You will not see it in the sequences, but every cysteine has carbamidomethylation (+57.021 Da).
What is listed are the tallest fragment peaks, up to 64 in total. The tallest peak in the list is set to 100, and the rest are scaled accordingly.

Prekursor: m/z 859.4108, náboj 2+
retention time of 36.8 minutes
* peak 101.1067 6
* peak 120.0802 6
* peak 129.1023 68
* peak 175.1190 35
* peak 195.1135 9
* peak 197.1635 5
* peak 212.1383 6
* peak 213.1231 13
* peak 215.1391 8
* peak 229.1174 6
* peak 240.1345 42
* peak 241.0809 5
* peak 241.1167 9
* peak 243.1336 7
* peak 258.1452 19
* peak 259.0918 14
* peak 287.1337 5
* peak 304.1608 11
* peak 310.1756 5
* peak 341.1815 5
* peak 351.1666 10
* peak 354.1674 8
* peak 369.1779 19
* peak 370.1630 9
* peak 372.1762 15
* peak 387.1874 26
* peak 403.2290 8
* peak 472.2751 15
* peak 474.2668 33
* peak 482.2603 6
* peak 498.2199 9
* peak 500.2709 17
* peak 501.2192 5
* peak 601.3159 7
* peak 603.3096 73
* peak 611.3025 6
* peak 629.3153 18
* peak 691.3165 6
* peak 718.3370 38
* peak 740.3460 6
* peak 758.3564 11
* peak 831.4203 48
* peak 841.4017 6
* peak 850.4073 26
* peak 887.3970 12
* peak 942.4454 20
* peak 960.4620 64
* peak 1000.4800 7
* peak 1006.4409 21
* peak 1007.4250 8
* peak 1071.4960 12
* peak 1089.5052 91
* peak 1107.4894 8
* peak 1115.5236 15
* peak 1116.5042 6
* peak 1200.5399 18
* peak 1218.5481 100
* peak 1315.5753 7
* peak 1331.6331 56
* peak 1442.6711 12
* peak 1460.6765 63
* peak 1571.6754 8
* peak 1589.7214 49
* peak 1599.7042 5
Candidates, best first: {"KEELEEELDEAVER": "99%"}
Calculated mass: 1716.8054 Da
Matched intensity: 83%
Observed mass: 1716.807 Da
Ion assignments: 175.1190 (y1), 304.1608 (y2), 403.2290 (y3), 474.2668 (y4), 603.3096 (y5), 718.3370 (y6), 831.4203 (y7), 960.4620 (y8), 1089.5052 (y9), 1218.5481 (y10), 1331.6331 (y11), 1460.6765 (y12), 1589.7214 (y13), 258.1452 (b2), 387.1874 (b3), 500.2709 (b4), 629.3153 (b5), 758.3564 (b6), 887.3970 (b7), 1000.4800 (b8), 287.1337 (y2-NH3), 942.4454 (y8-H2O), 1071.4960 (y9-H2O), 1200.5399 (y10-H2O), 1442.6711 (y12-H2O), 240.1345 (b2-H2O), 241.1167 (b2-NH3), 369.1779 (b3-H2O), 370.1630 (b3-NH3), 482.2603 (b4-H2O), 611.3025 (b5-H2O), 740.3460 (b6-H2O), 101.1067 (a1), 472.2751 (a4), 601.3159 (a5), 850.4073 (parent-H2O²⁺), 215.1391 (internal-EL-CO), 229.1174 (internal-LD), 241.0809 (internal-EE-H2O), 243.1336 (internal-EL), 259.0918 (internal-EE), 354.1674 (internal-EEL-H2O), 372.1762 (internal-EEL), 501.2192 (internal-EELE)

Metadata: Sample conditions: run type: standard. Fragmentation used: HCD. The sample consists of synthetic peptides.